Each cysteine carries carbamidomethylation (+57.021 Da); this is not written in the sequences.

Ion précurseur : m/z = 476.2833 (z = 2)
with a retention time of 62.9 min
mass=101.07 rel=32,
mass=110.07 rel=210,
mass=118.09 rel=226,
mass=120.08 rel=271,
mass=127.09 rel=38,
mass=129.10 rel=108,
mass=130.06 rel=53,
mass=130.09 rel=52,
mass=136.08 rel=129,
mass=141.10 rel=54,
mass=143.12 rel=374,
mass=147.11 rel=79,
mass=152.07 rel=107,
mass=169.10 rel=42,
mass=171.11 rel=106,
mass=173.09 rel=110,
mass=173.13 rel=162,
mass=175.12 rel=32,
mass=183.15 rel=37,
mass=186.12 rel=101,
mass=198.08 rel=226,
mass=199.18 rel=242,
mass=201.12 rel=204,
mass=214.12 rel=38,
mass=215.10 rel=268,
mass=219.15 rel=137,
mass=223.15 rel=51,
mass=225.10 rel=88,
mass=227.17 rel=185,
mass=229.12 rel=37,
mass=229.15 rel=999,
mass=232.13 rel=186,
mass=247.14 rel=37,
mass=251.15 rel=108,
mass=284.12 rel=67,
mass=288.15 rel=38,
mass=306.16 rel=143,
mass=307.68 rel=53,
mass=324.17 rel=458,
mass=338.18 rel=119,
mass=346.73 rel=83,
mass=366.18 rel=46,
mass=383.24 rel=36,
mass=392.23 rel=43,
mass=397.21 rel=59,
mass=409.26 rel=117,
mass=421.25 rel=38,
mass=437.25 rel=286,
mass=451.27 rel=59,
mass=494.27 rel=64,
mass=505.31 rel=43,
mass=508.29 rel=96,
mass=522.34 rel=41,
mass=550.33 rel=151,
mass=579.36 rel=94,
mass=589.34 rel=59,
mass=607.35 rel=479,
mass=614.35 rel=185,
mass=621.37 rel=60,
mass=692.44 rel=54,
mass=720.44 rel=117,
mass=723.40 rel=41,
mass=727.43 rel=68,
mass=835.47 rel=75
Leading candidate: VSHLLGINV
Estimated confidence: very high, 99%
Also possible: none
Mods: none | Calculated mass: 950.5549 Da | Mass error: -3.0 ppm | Matched intensity: 39% | Protein match: Myosin-9 (MYH9, P35579) | Position in protein: 374-382 | Species: Homo sapiens | Observed mass: 950.552 Da | Order not fixed by the main ion series: V1-S2
Peak identities: 110.07 -> immonium H, 118.09 -> y1, 169.10 -> b2-18, 214.12 -> y2-18, 215.10 -> y2-17, 232.13 -> y2, 306.16 -> b3-18, 324.17 -> b3, 338.18 -> internal SHL, 383.24 -> y7(2+), 409.26 -> a4, 421.25 -> internal HLLG, 437.25 -> b4, 451.27 -> internal SHLL, 522.34 -> a5, 550.33 -> b5, 579.36 -> a6, 589.34 -> b6-18, 607.35 -> b6, 692.44 -> a7, 720.44 -> b7, 835.47 -> y8-17

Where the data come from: The study's record names Mycobacterium tuberculosis and Homo sapiens. Sample conditions: extract: FASP tryptic digest. Proteins were subjected to digestion with trypsin. Instrument and fragmentation method: Q Exactive, HCD.